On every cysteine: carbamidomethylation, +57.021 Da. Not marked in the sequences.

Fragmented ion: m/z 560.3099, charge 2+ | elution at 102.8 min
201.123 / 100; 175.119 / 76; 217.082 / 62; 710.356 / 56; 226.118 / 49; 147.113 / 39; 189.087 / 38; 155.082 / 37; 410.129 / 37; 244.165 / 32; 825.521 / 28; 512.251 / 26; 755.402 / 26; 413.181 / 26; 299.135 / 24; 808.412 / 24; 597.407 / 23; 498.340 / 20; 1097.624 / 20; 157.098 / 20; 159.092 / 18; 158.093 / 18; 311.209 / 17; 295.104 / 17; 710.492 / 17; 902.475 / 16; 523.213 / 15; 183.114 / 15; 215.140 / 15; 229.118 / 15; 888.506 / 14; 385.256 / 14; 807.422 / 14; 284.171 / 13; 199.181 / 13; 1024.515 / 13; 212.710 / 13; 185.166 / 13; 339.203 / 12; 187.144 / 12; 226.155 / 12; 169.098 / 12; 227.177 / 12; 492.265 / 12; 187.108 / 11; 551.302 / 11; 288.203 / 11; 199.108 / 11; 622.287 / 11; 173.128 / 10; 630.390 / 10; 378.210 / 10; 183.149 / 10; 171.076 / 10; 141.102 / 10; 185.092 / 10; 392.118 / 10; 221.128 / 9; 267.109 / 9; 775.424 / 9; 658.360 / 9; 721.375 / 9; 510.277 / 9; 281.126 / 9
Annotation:
175.119 y1
288.203 y2
385.256 y3
498.340 y4
597.407 y5
710.492 y6
825.521 y7
295.104 b2
410.129 b3
523.213 b4
622.287 b5
158.093 y1-17
392.118 b3-18
267.109 a2
551.302 precursor-18^2
Putative peptide: (+27.99)-EHDLVLPIR, leaning
Observed mass: 1118.605 Da

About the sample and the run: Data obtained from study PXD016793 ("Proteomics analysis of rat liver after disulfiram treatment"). The sample originates from Rattus norvegicus. Conditions of this sample: strain: Sprague-Dawley; material: liver; treatment: disulfiram; dose: 100 mg/kg body weight; medium: standard diet; time: 12 weeks. Proteins were subjected to digestion with trypsin. Setup: Q Exactive, HCD.